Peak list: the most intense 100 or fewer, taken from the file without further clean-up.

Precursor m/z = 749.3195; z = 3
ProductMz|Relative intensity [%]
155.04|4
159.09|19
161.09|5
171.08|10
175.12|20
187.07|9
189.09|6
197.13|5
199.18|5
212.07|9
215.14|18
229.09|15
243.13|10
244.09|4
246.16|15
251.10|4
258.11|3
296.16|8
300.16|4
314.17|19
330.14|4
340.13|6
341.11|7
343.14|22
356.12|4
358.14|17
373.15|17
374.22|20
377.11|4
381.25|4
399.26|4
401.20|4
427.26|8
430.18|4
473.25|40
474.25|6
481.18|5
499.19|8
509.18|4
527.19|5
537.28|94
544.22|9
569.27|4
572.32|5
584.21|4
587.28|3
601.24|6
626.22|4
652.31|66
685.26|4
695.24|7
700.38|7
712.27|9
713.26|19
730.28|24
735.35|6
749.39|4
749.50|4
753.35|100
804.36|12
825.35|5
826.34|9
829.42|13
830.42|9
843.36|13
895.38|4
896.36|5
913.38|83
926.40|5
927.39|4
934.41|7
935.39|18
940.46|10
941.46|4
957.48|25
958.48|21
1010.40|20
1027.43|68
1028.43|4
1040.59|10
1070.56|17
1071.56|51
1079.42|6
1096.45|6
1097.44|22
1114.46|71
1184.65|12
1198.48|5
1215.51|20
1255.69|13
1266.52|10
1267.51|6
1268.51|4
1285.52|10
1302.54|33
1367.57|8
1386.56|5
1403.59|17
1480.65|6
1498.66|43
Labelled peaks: 155.04 b2-NH3, 159.09 Imm-W, 161.09 int(TS-CO), 171.08 int(TS-H2O), 175.12 y1, 187.07 int(GE), 189.09 int(TS), 197.13 int(IT-H2O), 212.07 b3-NH3, 215.14 int(IT), 229.09 b3, 244.09 int(GGE), 246.16 y2, 300.16 int(GEI), 330.14 a4, 340.13 b4-H2O, 341.11 b4-NH3, 358.14 b4, 373.15 int(GEW), 374.22 y3, 377.11 int(C[Carbamidomethyl]TD), 401.20 int(GEIT), 430.18 int(GGEW), 527.19 b5-NH3, 537.28 y4, 544.22 b5, 584.21 b6-NH3, 601.24 b6, 652.31 y5, 712.27 b7-H2O, 713.26 b7-NH3, 730.28 b7, 735.35 y6-H2O, 753.35 y6, 825.35 b8-H2O, 826.34 b8-NH3, 843.36 b8, 895.38 y7-H2O, 896.36 y7-NH3, 913.38 y7, 926.40 b9-H2O, 927.39 b9-NH3, 1010.40 y8-NH3, 1027.43 y8, 1028.43 y8 isotope, 1096.45 y9-H2O, 1097.44 y9-NH3, 1114.46 y9, 1198.48 y10-NH3, 1215.51 y10, 1285.52 y11-NH3, 1302.54 y11, 1386.56 y12-NH3, 1403.59 y12, 1498.66 y13-H2O
Possible identities:
* NGGEWGEITSTSNC[Carbamidomethyl]TDYQAR | 0.99
Modifications: carbamidomethylation on C14; Formula: C91H136N28O37S; Matched intensity: 69%; Bonds covered: 17 of 19; Source protein: Serine--tRNA ligase (serS, A0A0B7GRK3); Position in protein: 347-366; Neutral mass: 2244.937 Da; Stretches of unproven order: N1-G3
Apparently also in the isolation window: EIAIIQEQVPSNR [z=2] - 243.13 b2, 314.17 b3, 427.26 b4, 473.25 y4, 572.32 y5, 700.38 y6, 829.42 y7, 957.48 y8, 1070.56 y9

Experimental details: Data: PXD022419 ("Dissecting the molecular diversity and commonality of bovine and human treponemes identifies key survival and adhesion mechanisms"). The sample: organism: Treponema phagedenis; material: cell pellet. Digestion enzyme: trypsin. Instrument: Q Exactive.